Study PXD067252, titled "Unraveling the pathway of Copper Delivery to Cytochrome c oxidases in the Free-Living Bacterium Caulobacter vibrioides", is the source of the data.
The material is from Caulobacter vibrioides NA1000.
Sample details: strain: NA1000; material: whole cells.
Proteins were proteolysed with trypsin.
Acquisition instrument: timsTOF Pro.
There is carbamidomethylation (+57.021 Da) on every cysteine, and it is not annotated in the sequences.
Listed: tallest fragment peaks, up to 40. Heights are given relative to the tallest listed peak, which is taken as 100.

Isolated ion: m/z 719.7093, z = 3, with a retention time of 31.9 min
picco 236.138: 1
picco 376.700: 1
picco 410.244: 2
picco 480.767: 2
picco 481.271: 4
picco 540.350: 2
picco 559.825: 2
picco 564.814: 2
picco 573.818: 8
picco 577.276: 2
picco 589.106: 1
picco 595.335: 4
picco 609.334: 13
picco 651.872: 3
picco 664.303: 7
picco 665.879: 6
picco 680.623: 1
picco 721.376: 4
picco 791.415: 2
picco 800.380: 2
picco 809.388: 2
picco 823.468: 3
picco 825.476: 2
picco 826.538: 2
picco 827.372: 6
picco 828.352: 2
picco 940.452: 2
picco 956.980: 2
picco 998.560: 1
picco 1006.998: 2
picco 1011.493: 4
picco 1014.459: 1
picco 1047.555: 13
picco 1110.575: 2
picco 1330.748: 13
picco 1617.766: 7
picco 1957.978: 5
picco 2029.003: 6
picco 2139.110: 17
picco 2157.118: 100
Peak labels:
577.276 y6
664.303 y7
827.372 y8
940.452 y9
1011.493 y10
1617.766 y16
809.388 y16²⁺
1957.978 y19
2029.003 y20
540.350 b5
823.468 b8
480.767 b9²⁺
1047.555 b10
573.818 b11²⁺
609.334 b12²⁺
1330.748 b13
665.879 b13²⁺
800.380 y16-H2O²⁺
410.244 b4-NH3
564.814 b11-H2O²⁺
2157.118 prec
Candidate peptides:
- KALNIPADHSVALYSGNMAGK | 0.99
Modified residues: none
Elemental formula: C94H153N27O29S
Calculated mass: 2156.1048 Da
Bond coverage: 11 of 20
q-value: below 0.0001
From protein: GT1/WbuB-like N-acetyl-L-fucosamine transferase (CCNA_03998, A0A0H3IZA3)
Measured neutral mass: 2156.106 Da
Residues whose order the peaks leave open: L3-I5, P6-D8, G16-K21